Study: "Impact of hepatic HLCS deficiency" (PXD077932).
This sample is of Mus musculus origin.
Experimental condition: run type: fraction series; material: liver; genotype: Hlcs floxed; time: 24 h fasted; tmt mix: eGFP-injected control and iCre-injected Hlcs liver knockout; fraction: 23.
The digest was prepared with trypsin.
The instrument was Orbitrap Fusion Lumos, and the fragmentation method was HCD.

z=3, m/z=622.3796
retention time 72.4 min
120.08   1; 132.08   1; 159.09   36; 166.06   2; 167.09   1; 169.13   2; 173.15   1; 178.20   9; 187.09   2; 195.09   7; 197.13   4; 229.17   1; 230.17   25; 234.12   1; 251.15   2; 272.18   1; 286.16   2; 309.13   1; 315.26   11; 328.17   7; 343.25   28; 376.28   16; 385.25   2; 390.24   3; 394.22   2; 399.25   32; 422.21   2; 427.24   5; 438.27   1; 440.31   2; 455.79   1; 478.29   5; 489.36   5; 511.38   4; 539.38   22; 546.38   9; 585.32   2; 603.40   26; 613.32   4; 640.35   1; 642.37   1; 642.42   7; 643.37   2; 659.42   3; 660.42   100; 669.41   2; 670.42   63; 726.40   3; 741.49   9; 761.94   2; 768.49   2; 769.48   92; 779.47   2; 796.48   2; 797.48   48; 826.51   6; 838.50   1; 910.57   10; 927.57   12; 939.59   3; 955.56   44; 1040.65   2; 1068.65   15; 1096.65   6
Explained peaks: 376.28 y1 +K[TMT6plex], 489.36 y2 +L, 546.38 y3 +G, 603.40 y4 +G, 660.42 y5 +G, 797.48 y6 +H, 399.25 y6++, 910.57 y7 +I, 455.79 y7++, 1096.65 y8 +W, 761.94 y12++, 343.25 b1 +[TMT6plex]-L, 440.31 b2 +P, 539.38 b3 +V, 670.42 b4 +M, 769.48 b5 +V, 955.56 b6 +W, 1068.65 b7 +I, 315.26 a1, 511.38 a3, 642.42 a4, 741.49 a5, 927.57 a6, 1040.65 a7, 167.09 internal HG-CO, 169.13 internal PV-CO, 195.09 internal HG, 197.13 internal PV, 251.15 internal IH, 286.16 internal VW, 309.13 internal HGGG, 328.17 internal PVM, 427.24 internal PVMV, 613.32 internal PVMVW, 726.40 internal PVMVWI, 159.09 imm W, 230.17 intact tag
Putative IDs:
  [TMT6plex]-LPVMVWIHGGGLK[TMT6plex]: 99%
Modifications: a TMT 6/10/11-plex tag on the N-terminus and a TMT 6/10/11-plex tag on K13 | Theoretical neutral mass: 1864.1163 Da | Precursor mass error: +0.4 ppm | Share of listed intensity explained: 91% | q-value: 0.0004 | Taxon: Mus musculus | Observed mass: 1864.117 Da | Order not shown by the fragments: none